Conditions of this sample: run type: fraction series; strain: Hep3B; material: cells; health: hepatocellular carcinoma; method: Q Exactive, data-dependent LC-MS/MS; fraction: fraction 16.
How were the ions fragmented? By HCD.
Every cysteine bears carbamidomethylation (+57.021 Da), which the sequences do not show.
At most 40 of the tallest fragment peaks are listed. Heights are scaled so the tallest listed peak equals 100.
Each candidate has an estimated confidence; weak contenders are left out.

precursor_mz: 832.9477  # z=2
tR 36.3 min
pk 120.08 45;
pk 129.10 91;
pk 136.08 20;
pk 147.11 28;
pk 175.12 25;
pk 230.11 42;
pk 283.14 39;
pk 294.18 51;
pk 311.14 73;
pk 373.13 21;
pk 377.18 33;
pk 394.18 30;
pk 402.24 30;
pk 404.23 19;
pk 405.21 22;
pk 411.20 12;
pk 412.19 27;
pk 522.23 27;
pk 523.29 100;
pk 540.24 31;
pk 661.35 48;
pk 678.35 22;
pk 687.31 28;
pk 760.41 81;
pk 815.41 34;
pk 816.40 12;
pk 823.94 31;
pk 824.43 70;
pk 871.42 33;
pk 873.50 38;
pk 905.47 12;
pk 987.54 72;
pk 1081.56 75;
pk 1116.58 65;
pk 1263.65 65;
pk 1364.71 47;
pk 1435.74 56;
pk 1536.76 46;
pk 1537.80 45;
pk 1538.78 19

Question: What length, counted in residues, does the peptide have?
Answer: It contains 14 residues.

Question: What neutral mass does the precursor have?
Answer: Subtract 1.00728 from the m/z and multiply the result by 2: 1663.881 Da.

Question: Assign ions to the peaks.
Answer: 175.12 (y1 +R) | 661.35 (y5) | 760.41 (y6 +V) | 873.50 (y7 +I) | 987.54 (y8 +N) | 1116.58 (y9 +E) | 1364.71 (y11 +TF) | 1435.74 (y12 +A) | 1536.76 (y13 +T) | 402.24 (b4) | 678.35 (b6 +FE) | 905.47 (b8 +NI) | 1263.65 (b11 +VCV) | 823.94 (precursor-18^2) | 824.43 (precursor-17^2) | 120.08 (Imm-F)

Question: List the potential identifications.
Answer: KTATFENIVCVLNR
P(correct): 90%

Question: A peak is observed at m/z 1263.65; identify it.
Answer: For m/z 1263.65, the assignment is b11: the first 11 residues (KTATFENIVCV), charge 1+.